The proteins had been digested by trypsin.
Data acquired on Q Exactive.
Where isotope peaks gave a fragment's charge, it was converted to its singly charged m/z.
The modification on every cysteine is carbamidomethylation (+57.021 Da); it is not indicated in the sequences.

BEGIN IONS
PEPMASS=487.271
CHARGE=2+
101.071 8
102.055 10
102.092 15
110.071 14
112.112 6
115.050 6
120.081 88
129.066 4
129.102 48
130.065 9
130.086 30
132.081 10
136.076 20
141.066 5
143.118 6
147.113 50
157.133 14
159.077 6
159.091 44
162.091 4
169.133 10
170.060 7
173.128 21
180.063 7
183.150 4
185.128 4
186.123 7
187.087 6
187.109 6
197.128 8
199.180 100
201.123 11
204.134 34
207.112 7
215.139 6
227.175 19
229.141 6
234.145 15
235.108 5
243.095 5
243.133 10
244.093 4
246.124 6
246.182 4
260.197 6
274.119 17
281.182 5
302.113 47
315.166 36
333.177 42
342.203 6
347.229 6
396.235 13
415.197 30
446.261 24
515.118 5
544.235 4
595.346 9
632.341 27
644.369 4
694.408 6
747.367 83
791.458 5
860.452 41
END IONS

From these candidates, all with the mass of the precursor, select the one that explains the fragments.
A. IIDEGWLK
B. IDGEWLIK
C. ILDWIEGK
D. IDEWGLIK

Final answer: C, ILDWIEGK. Matched ions (b and y): 7 for A, 3 for B, 9 for C and 4 for D.

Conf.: 99%
Annotation: 102.055 = imm E, 129.102 = y1-H2O+, 130.086 = y1-NH3+, 147.113 = y1+, 159.091 = imm W, 186.123 = y2-H2O+, 187.109 = y2-NH3+, 199.180 = a2+, 204.134 = y2+, 215.139 = IE-CO internal, 227.175 = b2+, 243.133 = IE internal, 274.119 = DW-CO internal, 302.113 = DW internal, 315.166 = y3-H2O+, 333.177 = y3+, 342.203 = b3+, 415.197 = LDW internal, 446.261 = y4+, 632.341 = y5+, 747.367 = y6+, 860.452 = y7+